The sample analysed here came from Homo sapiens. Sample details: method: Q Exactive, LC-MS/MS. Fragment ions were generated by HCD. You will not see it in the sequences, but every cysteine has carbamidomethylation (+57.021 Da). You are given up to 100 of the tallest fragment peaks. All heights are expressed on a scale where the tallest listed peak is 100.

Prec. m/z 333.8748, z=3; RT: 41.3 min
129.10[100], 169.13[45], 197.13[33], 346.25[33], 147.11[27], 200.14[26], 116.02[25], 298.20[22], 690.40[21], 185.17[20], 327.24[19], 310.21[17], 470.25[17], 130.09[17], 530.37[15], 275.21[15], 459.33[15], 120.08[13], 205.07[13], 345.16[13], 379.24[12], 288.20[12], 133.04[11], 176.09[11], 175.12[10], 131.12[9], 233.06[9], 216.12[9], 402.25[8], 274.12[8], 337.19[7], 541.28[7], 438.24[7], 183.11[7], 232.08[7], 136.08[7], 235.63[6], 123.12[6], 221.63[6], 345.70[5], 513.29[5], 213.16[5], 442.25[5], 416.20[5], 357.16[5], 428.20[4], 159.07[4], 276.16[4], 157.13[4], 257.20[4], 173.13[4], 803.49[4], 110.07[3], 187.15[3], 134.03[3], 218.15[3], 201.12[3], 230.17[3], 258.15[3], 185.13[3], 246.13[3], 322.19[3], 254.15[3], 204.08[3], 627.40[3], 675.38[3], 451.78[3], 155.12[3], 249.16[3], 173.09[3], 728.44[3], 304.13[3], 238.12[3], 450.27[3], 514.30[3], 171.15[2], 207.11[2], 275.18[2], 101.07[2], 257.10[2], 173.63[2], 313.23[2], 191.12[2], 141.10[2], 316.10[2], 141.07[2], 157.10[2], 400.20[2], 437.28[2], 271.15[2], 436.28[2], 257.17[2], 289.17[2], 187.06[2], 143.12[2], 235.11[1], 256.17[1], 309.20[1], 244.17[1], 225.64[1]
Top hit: PVLCALAKK - 99%
Modifications: only the fixed ones; Chemical formula: C45H82N12O11S; Calculated monoisotopic mass: 998.5947 Da; Explained intensity: 53%; Cleavages seen: 8 of 8; Precursor neutral mass: 998.603 Da
Fragment matches:
y1-H2O+ 129.10
y1-NH3+ 130.09
imm(C(cam)) 133.04
y1+ 147.11
a2+ 169.13
y3++ 173.63
b2+ 197.13
y4++ 230.17
int ALA 256.17
y2-H2O+ 257.20
y2+ 275.21
b3+ 310.21
int LAK 313.23
y6-NH3++ 337.19
int LCA 345.16
y6++ 345.70
y3+ 346.25
y7++ 402.25
int CALA 416.20
a4+ 442.25
y8++ 451.78
y4+ 459.33
b4+ 470.25
a5+ 513.29
y5+ 530.37
b5+ 541.28
y6+ 690.40
y7+ 803.49